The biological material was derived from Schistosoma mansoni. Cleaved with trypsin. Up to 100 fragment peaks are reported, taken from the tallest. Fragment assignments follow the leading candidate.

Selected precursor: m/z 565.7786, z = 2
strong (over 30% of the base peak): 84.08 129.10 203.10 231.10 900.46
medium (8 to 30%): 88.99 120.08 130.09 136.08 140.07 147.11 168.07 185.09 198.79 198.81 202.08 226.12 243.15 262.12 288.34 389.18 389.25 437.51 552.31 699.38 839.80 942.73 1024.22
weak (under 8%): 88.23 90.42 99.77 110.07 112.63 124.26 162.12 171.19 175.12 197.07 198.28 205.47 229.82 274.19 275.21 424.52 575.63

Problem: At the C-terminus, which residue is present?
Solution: Lysine (K).

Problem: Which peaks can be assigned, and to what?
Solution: y1+ +K at 147.11; y2+ +K at 275.21; y3+ +N at 389.25; y4+ +Y at 552.31; y5+ +F at 699.38; y7+ +SN at 900.46; b2+ +TE at 231.10; y1-H2O+ at 129.10; y1-NH3+ at 130.09; a2+ at 203.10; int(SN) at 202.08; int(NK) at 243.15; int(NF) at 262.12; imm. K-NH3 at 84.08; imm. F at 120.08; imm. Y at 136.08

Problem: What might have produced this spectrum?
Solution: {"TESNFYNKK": 0.99}